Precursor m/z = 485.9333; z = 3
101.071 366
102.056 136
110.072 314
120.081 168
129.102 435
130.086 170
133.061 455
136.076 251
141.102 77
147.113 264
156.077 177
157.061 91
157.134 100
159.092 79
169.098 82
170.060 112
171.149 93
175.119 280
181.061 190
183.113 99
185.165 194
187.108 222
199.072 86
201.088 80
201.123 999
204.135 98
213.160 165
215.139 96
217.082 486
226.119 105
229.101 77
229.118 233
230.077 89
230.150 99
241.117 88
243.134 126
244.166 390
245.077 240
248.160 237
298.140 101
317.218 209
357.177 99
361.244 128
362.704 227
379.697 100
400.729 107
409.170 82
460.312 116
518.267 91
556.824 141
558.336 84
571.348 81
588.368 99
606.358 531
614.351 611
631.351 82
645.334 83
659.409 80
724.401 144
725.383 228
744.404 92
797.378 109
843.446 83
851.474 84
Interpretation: DEVRPEAAQVLTK
How sure: confident, 99%
Modified residues: none
Elemental formula: C62H106N18O22
Monoisotopic mass: 1454.7729 Da
Explained intensity: 32%
Bonds covered: 8 of 12
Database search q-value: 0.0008
Source protein: Manganese-exporting P-type ATPase (ctpC, P9WPT5)
Residues: 538-550
Order taken from the database: D1-E2, R4-A7
Fragment annotation: y11++ 606.358; a2+ 217.082; y1-H2O+ 129.102; immonium Q 101.071; y1+ 147.113; b2+ 245.077; y2+ 248.160; y1-NH3+ 130.086; y10++ 556.824; immonium E 102.056; y3+ 361.244; y4+ 460.312; b7+ 797.378; internal PEA 298.140; y2-H2O+ 230.150; y5+ 588.368; y5-NH3+ 571.348; y6+ 659.409

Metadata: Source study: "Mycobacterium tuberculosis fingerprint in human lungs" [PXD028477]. Organisms in this study: Homo sapiens and Mycobacterium tuberculosis H37Rv. The sample: material: exhaled breath condensate; extract: total protein, trypsin digest. Digestion of the proteins employed trypsin. The spectra were recorded on Q Exactive HF-X.